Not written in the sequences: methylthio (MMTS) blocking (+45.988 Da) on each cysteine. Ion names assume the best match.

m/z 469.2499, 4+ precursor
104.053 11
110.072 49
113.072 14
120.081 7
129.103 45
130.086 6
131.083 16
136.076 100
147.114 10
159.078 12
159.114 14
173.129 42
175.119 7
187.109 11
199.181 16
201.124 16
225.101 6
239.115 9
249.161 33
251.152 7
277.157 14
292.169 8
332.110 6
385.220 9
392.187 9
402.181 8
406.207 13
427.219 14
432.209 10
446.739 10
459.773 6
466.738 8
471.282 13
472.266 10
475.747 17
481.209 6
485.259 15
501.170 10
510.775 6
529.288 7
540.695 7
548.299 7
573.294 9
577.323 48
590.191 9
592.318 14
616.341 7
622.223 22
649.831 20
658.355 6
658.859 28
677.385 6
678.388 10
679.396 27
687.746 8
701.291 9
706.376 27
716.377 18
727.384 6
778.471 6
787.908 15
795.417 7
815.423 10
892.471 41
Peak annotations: y1 147.114, y6 658.355, y7 795.417, y8 892.471, y8++ 446.739, y10++ 592.318, y11++ 649.831, y12++ 706.376, y13++ 787.908, b2 187.109, y1-H2O 129.103, y1-NH3 130.086, a2 159.114, int. YID 392.187, H immonium 110.072, Y immonium 136.076
First choice: VSLYIDYKPHSSSHLK
Certainty: 0.99
Not ruled out: none found
Modified residues: none | Calculated monoisotopic mass: 1872.9734 Da | Precursor mass error: -1.5 ppm | Matched intensity: 38% | Bond coverage: 9 of 15 | Protein: Sphingoid long chain base kinase 5 (LCB5, Q06147) | Residues: 233-248 | Organism: Saccharomyces cerevisiae | Measured neutral mass: 1872.970 Da | Residues whose order the peaks leave open: V1-S2, Y7-K8, S11-L15

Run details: The sample comes from Saccharomyces cerevisiae. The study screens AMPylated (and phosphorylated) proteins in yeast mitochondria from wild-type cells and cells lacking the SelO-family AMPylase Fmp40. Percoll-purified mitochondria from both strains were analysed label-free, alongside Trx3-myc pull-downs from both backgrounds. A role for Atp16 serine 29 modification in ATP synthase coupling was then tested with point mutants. Conditions of this sample: material: mitochondria; method: Orbitrap Exploris 480, DDA positive mode. Proteolytic enzyme: trypsin.